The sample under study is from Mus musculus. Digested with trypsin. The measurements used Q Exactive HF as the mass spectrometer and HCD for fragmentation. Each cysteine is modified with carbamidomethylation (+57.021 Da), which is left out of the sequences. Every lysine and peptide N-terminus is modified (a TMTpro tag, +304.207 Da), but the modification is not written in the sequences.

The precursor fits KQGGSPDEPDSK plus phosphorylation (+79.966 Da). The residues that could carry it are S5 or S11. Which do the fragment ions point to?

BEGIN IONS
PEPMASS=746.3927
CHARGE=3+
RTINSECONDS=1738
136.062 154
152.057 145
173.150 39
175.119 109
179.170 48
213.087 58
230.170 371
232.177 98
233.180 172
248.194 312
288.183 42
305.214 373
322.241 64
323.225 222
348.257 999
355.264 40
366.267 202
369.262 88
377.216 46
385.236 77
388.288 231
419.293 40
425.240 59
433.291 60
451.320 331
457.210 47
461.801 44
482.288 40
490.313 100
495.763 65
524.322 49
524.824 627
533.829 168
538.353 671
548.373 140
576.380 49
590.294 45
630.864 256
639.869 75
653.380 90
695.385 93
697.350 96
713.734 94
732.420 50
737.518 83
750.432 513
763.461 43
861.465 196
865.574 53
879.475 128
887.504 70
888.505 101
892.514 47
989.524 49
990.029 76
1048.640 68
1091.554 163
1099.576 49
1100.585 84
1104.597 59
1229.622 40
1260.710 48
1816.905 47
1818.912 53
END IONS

The observation of y(2) at 538.353, y(4) at 750.432 and y(7) at 1091.554 is consistent with S5 and inconsistent with S11. The site is S5: KQGGS(ph)PDEPDSK.

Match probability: 99%
Matched peaks: 451.320 y(1) +K | 538.353 y(2) +S | 653.380 y(3) +D | 750.432 y(4) +P | 879.475 y(5) +E | 1091.554 y(7) +PD | 737.518 b(1) +K | 369.262 b(1)++ | 865.574 b(2) +Q | 433.291 b(2)++ | 461.801 b(3)++ +G | 490.313 b(4)++ +G | 732.420 y(4)-H2O | 861.465 y(5)-H2O | 1048.640 b(5)-H3PO4 | 524.824 b(5)-H3PO4++ | 1260.710 b(7)-H3PO4 | 630.864 b(7)-H3PO4++ | 695.385 b(8)-H3PO4++ | 713.734 parent-H3PO4+++ | 213.087 int(PD) | 305.214 cleaved tag